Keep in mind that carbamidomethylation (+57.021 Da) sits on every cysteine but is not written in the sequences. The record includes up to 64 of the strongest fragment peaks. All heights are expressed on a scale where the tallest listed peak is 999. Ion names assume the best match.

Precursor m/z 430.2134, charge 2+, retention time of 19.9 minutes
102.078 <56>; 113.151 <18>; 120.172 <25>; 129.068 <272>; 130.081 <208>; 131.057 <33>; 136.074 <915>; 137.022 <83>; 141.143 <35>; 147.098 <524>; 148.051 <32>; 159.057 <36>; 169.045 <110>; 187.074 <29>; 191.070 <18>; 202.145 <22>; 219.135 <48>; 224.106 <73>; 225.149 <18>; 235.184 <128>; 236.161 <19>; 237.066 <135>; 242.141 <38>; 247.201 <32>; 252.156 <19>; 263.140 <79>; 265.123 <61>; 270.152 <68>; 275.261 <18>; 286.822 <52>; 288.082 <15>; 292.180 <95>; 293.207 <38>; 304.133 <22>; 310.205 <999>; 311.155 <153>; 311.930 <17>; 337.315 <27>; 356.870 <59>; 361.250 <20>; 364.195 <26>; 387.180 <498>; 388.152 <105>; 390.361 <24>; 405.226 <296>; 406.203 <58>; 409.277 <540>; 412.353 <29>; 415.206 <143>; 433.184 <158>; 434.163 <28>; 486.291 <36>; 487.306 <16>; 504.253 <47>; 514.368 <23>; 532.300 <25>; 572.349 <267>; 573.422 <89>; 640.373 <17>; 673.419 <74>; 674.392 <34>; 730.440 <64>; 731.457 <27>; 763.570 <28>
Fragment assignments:
- 187.07: b2
- 136.07: immonium Y
Suggested sequence: EGTYVYK
How sure: 45%
Competing matches: other (confidence 55%)
Precursor neutral mass: 858.412 Da

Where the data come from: Conditions of this sample: run type: standard. Fragmentation: HCD. The peptides are synthetic standards.